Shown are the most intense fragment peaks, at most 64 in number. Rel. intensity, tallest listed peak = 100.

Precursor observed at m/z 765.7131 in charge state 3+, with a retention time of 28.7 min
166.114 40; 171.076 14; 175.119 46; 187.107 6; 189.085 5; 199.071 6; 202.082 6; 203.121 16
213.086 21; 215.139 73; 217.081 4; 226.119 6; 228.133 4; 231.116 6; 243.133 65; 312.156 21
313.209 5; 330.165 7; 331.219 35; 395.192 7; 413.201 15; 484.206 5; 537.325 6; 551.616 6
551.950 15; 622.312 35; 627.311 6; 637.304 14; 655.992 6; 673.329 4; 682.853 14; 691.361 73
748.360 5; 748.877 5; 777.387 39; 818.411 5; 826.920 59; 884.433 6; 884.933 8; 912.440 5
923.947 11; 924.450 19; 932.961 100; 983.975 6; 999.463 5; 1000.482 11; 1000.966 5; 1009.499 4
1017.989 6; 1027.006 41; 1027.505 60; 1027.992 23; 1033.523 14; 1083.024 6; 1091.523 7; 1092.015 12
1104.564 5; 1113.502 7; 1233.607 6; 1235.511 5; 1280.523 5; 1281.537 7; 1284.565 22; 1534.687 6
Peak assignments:
m/z 175.12: y1
m/z 331.22: y2
m/z 166.11: y2++
m/z 627.31: y11++
m/z 691.36: y12++
m/z 748.88: y13++
m/z 777.39: y14++
m/z 826.92: y15++
m/z 884.43: y16++
m/z 932.96: y17++
m/z 655.99: y18+++
m/z 1027.01: y19++
m/z 1091.52: y20++
m/z 243.13: b2
m/z 330.17: b3
m/z 313.21: y2-H2O
m/z 682.85: y12-NH3++
m/z 818.41: y15-NH3++
m/z 923.95: y17-H2O++
m/z 924.45: y17-NH3++
m/z 1017.99: y19-H2O++
m/z 312.16: b3-H2O
m/z 413.20: b4-H2O
m/z 215.14: a2
m/z 171.08: int. ST-H2O
m/z 189.09: int. ST
m/z 199.07: int. ES-H2O
m/z 213.09: int. PD
m/z 217.08: int. ES
m/z 484.21: int. PDVGD
m/z 884.93: y16++ M+1
m/z 1027.51: y19++ M+1
m/z 1092.02: y20++ M+1
Proposed sequence: LESTPDVGDKAGQSYLSTDRR
Posterior probability: 99%
Mods: none | Theoretical neutral mass: 2294.1139 Da | Matched intensity: 75% | Bond coverage: 12 of 20 | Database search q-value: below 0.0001 | Observed mass: 2294.117 Da

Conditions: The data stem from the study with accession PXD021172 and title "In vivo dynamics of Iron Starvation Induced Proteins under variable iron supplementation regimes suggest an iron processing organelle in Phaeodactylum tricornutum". Derived from Phaeodactylum tricornutum. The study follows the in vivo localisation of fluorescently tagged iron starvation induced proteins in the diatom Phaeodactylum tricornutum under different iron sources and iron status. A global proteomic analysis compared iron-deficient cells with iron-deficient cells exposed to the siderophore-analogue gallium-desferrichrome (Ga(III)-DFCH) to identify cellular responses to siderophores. Sample details: material: cells. Protease: trypsin. Acquisition was done on Q Exactive Plus.